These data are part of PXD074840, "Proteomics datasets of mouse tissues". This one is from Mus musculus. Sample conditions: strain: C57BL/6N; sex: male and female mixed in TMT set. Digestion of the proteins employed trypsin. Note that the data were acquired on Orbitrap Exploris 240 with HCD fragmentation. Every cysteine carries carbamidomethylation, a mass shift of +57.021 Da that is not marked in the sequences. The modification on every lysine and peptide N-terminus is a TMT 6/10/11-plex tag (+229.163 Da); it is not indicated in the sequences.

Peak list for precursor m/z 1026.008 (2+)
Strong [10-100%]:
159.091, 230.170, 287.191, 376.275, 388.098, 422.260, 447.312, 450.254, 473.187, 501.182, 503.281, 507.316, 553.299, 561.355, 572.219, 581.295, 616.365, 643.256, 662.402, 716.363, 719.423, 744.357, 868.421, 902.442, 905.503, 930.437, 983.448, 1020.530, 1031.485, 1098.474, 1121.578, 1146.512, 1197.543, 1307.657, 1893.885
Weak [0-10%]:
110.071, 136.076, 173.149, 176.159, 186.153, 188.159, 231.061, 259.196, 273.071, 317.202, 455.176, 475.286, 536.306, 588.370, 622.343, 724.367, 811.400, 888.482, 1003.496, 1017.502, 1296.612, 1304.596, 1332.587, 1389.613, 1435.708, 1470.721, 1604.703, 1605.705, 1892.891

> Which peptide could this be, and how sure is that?
* GYMYWTDWGTNAK | very strong, 99%

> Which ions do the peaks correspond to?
[(136.076, "Y immonium"), (159.091, "W immonium"), (230.170, "intact tag"), (259.196, "a1"), (287.191, "b1"), (376.275, "y1"), (422.260, "a2"), (447.312, "y2"), (450.254, "b2"), (553.299, "a3"), (561.355, "y3"), (581.295, "b3"), (662.402, "y4"), (716.363, "a4"), (719.423, "y5"), (744.357, "b4"), (888.482, "y6-NH3"), (902.442, "a5"), (905.503, "y6"), (930.437, "b5"), (1003.496, "y7-NH3"), (1017.502, "p-NH3(2+)"), (1020.530, "y7"), (1031.485, "b6"), (1121.578, "y8"), (1146.512, "b7"), (1304.596, "a8"), (1307.657, "y9"), (1332.587, "b8"), (1389.613, "b9"), (1470.721, "y10"), (1604.703, "b11"), (1605.705, "b11+i")]